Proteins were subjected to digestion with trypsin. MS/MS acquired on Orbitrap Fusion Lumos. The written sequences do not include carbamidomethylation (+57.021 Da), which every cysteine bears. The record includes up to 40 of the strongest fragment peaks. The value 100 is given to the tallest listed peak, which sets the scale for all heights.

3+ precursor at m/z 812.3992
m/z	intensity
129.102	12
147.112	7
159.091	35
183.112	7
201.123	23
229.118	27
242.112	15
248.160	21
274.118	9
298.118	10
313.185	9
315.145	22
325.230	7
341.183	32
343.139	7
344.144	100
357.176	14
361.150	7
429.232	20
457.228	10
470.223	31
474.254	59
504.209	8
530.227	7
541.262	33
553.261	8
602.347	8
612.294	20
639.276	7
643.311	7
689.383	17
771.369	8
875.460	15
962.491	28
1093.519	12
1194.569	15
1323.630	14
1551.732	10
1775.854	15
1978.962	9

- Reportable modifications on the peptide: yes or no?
  Modifications to report: none.

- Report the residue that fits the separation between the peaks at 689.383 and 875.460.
  The match is tryptophan (W): gap 186.077, residue mass 186.079.

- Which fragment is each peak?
  y1 +K 147.112 | y2 +T 248.160 | y4 +PE 474.254 | y5 +K 602.347 | y6 +S 689.383 | y7 +W 875.460 | y8 +S 962.491 | y10 +TM 1194.569 | y11 +E 1323.630 | y13 +DL 1551.732 | y16 +WQL 1978.962 | b2 +LD 229.118 | b3 +D 344.144 | b4 +L 457.228 | b5 +W 643.311 | b6 +Q 771.369 | y1-18 129.102 | y7-18(2+) 429.232 | y15-17 1775.854 | a2 201.123 | internal SW 274.118 | internal SKP 313.185 | internal WQ 315.145 | internal SWS-18 343.139 | internal QLD 357.176 | internal SWS 361.150 | internal DDLW 530.227 | immonium W 159.091

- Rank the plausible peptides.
  LDDLWQLDLETMSWSKPETK
How sure: 99%
Lower-ranked matches: none

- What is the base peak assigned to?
  The signal at m/z 344.144 corresponds to b3, namely the first 3 residues (LDD), charge 1+.